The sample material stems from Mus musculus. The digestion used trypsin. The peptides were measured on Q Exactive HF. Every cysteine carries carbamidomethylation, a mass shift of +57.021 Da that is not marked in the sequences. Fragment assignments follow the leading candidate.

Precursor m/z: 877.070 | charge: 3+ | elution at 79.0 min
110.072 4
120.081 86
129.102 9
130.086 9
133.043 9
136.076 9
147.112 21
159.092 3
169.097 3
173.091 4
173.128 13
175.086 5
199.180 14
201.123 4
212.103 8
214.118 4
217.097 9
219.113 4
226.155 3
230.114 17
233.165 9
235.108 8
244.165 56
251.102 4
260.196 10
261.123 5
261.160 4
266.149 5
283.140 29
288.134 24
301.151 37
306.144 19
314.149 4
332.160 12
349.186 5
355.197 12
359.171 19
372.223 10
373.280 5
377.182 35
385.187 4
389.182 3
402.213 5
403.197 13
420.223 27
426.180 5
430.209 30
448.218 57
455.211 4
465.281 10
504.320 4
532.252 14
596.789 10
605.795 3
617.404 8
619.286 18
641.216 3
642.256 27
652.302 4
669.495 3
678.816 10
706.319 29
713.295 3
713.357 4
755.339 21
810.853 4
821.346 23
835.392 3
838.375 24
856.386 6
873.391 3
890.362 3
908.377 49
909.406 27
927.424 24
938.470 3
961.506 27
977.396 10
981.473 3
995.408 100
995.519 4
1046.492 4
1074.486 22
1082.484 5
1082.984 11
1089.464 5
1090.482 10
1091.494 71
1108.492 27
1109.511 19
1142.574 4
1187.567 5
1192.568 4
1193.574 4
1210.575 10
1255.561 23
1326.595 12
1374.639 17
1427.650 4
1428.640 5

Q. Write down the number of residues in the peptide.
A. Its length is 25 residues.

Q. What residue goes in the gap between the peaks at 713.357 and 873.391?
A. The residue mass of cysteine (C) with carbamidomethylation is 160.031, which matches the gap of 160.034.

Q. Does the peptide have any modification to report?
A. No modification to report.

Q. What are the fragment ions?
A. 147.11 = y1; 244.17 = y2; 372.22 = y3; 532.25 = y4; 619.29 = y5; 706.32 = y6; 821.35 = y7; 908.38 = y8; 995.41 = y9; 1108.49 = y10; 1255.56 = y11; 1326.60 = y12; 1427.65 = y13; 1091.49 = y20 2+; 235.11 = b2; 306.14 = b3; 377.18 = b4; 448.22 = b5; 713.36 = b8; 873.39 = b9; 1089.46 = b11; 1374.64 = b14; 129.10 = y1-H2O; 130.09 = y1-NH3; 226.16 = y2-H2O; 355.20 = y3-NH3; 890.36 = y8-H2O; 977.40 = y9-H2O; 1090.48 = y10-H2O; 1082.48 = y20-H2O 2+; 1082.98 = y20-NH3 2+; 217.10 = b2-H2O; 288.13 = b3-H2O; 359.17 = b4-H2O; 430.21 = b5-H2O; 349.19 = a4; 420.22 = a5; 169.10 = AP internal; 173.09 = TA internal; 173.13 = LS-CO internal; 201.12 = LS internal; 212.10 = SAA-H2O internal; 214.12 = AAA internal; 219.11 = AF internal; 230.11 = SAA internal; 233.17 = FL-CO internal; 261.16 = FL internal; 266.15 = APP internal; 301.15 = SAAA internal; 426.18 = PPAC internal; 642.26 = PPACTD internal; 120.08 = imm F; 133.04 = imm C(cam)

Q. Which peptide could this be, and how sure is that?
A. FSAAAPPACTDITAFLSSDSSCQPK
Reliability: very strong

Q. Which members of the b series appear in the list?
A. b2, b3, b4, b5, b8, b9, b11 and b14.